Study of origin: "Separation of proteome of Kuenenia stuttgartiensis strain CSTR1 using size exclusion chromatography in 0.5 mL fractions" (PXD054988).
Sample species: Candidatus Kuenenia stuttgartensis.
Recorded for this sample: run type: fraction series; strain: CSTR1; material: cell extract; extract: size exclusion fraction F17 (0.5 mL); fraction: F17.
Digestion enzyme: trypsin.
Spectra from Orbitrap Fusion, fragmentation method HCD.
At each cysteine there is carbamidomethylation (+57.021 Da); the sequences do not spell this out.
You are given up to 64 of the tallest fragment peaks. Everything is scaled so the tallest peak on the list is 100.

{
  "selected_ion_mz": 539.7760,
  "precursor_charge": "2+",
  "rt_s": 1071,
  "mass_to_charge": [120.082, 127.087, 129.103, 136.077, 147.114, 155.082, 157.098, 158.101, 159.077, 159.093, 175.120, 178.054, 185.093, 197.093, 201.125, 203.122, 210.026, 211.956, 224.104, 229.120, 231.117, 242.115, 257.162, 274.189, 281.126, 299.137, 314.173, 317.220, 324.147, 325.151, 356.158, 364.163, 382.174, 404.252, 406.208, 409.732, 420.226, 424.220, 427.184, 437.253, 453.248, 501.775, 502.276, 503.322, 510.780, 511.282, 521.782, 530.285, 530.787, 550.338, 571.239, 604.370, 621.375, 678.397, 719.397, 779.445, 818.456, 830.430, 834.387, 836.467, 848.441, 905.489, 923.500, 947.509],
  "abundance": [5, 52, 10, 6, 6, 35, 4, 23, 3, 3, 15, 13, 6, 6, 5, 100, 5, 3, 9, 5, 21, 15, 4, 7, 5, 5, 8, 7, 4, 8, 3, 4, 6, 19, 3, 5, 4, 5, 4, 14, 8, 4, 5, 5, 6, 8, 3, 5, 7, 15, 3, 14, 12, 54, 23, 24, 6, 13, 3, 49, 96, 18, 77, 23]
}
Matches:
1. MVEDTVSGIK: 0.99
Calculated mass: 1077.5376 Da
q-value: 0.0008
Species: Kuenenia stuttgartiensis
Observed mass: 1077.537 Da
Fragment annotation:
  203.122 a(2)
  848.441 y(8)
  947.509 y(9)
  719.397 y(7)
  231.117 b(2)
  404.252 y(4)
  604.370 y(6)
  830.430 y(8)-H2O
  129.103 y(1)-H2O
  317.220 y(3)
  147.114 y(1)
  503.322 y(5)